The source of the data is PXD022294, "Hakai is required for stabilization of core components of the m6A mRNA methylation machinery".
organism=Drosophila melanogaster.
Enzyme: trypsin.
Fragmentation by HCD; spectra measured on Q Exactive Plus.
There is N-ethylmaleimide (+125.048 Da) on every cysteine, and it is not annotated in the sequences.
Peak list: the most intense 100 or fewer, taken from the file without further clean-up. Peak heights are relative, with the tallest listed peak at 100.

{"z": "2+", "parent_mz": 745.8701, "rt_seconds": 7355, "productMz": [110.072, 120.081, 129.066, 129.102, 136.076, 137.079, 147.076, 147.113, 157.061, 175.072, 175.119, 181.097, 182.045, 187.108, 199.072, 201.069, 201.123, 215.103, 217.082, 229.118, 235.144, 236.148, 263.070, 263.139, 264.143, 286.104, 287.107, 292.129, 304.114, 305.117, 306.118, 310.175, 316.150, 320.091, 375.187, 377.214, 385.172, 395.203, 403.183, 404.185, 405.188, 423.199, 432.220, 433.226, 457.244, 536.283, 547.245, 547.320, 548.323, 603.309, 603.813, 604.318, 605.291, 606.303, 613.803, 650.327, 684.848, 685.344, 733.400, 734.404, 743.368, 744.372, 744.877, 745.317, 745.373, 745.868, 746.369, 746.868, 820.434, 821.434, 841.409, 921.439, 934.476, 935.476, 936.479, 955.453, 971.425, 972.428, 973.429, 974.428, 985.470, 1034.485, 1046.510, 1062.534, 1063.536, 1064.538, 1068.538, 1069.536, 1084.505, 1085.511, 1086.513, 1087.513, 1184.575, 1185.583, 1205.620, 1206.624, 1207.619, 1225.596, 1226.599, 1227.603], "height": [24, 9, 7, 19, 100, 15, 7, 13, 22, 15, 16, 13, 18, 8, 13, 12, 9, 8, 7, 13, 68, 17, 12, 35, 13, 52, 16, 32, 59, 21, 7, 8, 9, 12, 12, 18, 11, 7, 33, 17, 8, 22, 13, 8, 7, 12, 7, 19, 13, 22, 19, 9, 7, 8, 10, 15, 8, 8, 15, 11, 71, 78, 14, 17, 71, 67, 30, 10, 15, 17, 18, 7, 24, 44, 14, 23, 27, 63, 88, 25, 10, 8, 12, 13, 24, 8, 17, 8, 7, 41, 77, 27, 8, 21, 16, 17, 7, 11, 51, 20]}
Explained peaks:
- 147.11: y1 +K
- 310.18: y2 +Y
- 457.24: y3 +F
- 841.41: y7
- 955.45: y8 +N
- 1068.54: y9 +L
- 215.10: b2 +DV
- 423.20: b4 +AH
- 536.28: b5 +L
- 650.33: b6 +N
- 1034.49: b10
- 129.10: y1-18
- 187.11: a2
- 395.20: a4
- 745.87: prec^2
- 110.07: imm H
- 120.08: imm F
- 136.08: imm Y
- 137.08: imm Y+i
- 746.37: prec^2+i
- 746.87: prec^2+2i
- 1069.54: y9+i
Best match: DVAHLNPATDFYK, confident, 99%
Mods: none
Error: +3.7 ppm
Matched intensity: 21%
Bond coverage: 7 of 12
Order taken from the database: D1-V2, A3-H4, P7-D10
Likely co-fragmented peptide: YVYQNSWGITTR, 2+, precursor 744.37. Ions: y1 175.12, b2 263.14, y3 377.21, y5 547.32, y6 733.40, y7 820.43, y8 934.48, y9 1062.53, y10 1225.60